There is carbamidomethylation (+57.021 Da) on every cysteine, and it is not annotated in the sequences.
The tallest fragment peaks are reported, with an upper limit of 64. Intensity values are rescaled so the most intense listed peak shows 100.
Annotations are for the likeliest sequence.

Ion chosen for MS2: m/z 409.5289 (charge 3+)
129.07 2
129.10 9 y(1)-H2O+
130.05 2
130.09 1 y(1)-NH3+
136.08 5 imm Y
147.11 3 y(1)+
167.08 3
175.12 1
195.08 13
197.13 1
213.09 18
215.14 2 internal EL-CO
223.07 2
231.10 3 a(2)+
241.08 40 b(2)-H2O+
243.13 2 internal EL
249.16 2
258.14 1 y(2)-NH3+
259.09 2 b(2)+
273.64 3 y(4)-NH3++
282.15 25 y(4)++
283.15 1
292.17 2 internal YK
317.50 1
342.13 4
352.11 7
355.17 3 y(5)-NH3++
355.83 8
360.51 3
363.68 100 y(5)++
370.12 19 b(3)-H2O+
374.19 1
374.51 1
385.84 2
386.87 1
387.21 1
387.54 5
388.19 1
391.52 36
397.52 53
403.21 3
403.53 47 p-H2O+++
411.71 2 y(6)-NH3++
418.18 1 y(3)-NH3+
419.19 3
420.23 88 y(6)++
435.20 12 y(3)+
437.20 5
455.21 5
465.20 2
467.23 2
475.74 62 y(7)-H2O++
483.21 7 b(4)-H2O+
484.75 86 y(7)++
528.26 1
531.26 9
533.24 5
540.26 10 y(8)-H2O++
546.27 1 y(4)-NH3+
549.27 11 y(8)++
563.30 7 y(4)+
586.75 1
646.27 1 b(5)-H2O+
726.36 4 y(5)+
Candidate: EEELYKCQK (99%)
PTMs: only the fixed ones; Formula: C52H83N13O19S; Error: -0.0 ppm; Share of listed intensity explained: 73%; Residues the ladder does not order: C7-Q8

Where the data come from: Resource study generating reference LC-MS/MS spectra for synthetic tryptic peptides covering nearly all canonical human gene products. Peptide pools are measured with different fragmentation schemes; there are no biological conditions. Recorded for this sample: run type: standard. Frag. method: HCD. No biological sample was used; the peptides were synthesised.